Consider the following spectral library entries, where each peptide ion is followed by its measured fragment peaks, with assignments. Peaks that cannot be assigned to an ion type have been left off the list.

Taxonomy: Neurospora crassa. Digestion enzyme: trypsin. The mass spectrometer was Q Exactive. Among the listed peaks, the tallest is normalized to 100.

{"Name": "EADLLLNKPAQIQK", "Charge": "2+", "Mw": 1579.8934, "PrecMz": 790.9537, "masses": [101.071,129.102,130.086,147.113,173.092,183.077,199.180,201.123,227.175,229.117,242.150,257.161,258.144,275.171,297.155,298.104,300.155,316.114,342.203,388.255,401.202,410.241,411.186,429.197,514.284,542.280,684.403,812.500,926.543,1039.624], "heights": [20,66,20,31,15,21,14,15,18,16,21,25,38,17,43,66,16,88,15,14,28,29,33,41,16,28,100,25,39,44], "ion": ["immonium Q","y1-H2O","y1-NH3","y1","a2","b2-H2O","LL-CO internal","DL-CO internal","LL internal","DL internal","QI internal","y2-H2O","y2-NH3","y2","PAQ internal","b3-H2O","ADL internal","b3","DLL internal","y3","a4","PAQI internal","b4-H2O","b4","a5","b5","y6","y7","y8","y9"]}
Match confidence: 99%

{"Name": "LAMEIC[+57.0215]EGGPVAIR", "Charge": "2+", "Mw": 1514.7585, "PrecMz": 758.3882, "masses": [104.053,157.134,175.119,185.129,316.169,332.127,359.241,445.212,555.362,612.386,669.404,798.444,958.477,1071.562,1200.603], "heights": [36,22,47,41,12,17,14,22,13,14,62,35,100,45,21], "ion": ["immonium M","a2","y1","b2","b3","AME internal","y3","b4","y5","y6","y7","y8","y9","y10","y11"]}
Match confidence: 99%

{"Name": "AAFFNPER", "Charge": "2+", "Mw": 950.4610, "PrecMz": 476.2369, "masses": [115.087,120.081,143.081,158.093,175.119,191.118,199.108,219.113,227.101,262.119,267.149,290.150,295.144,366.180,384.188,401.214,498.231,515.257,662.324,809.393], "heights": [15,100,8,3,22,8,3,3,4,2,13,4,4,2,11,21,7,23,28,13], "ion": ["a2","immonium F","b2","y1-NH3","y1","AF-CO internal","PE-CO internal","AF internal","PE internal","FN internal","FF-CO internal","b3","FF internal","AFF internal","y3-NH3","y3","y4-NH3","y4","y5","y6"]}
Match confidence: 99%

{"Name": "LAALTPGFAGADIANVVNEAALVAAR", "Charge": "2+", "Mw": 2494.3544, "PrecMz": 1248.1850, "masses": [120.081,155.081,157.134,175.119,185.128,197.128,215.139,256.165,268.165,286.176,302.150,312.192,317.193,357.213,373.187,416.261,470.300,501.246,529.349,600.384,671.420,914.506,1013.565,1112.635,1226.684,1297.719,1410.809,1525.833,1653.887,2026.091], "heights": [17,25,25,27,63,15,28,100,37,50,38,27,49,44,25,24,15,18,15,17,28,32,62,23,38,55,30,23,28,16], "ion": ["immonium F","PG internal","a2","y1","b2","LT-H2O internal","LT internal","b3","ALT-H2O internal","ALT internal","PGF internal","LTP internal","y3","AALT internal","PGFA internal","y4","b5","PGFAGA internal","y5","y6","y7","y9","y10","y11","y12","y13","y14","y15","y17","y21"]}
Match confidence: 95%